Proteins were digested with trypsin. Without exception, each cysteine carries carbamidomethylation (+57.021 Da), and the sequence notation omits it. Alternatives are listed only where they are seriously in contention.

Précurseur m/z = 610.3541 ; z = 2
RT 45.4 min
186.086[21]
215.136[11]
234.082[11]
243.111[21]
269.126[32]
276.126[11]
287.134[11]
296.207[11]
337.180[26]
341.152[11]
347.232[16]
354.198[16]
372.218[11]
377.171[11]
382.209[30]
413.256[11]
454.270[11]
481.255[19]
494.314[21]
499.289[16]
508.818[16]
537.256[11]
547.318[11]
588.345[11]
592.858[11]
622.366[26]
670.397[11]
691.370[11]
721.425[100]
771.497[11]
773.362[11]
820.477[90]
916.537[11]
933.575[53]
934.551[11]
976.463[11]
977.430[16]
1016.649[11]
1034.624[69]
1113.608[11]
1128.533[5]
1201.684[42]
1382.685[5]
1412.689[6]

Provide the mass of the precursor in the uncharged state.
Using (m/z − 1.00728) × 2, the mass is 1218.694 Da.

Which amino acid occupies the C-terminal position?
Lysine (K).

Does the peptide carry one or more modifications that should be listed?
No.

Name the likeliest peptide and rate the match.
GQTLVVQFTVK
Match probability: 0.99
Next best: none

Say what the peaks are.
347.23 y3 +TVK
494.31 y4 +F
622.37 y5 +Q
721.43 y6 +V
820.48 y7 +V
933.58 y8 +L
1034.62 y9 +T
186.09 b2 +GQ
287.13 b3 +T
499.29 b5 +LV
916.54 y8-NH3
1016.65 y9-H2O
508.82 y9-H2O²⁺
269.13 b3-H2O
382.21 b4-H2O
215.14 int(TL)

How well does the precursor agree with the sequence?
We calculate m/z 610.3559, so the error is -2.9 ppm.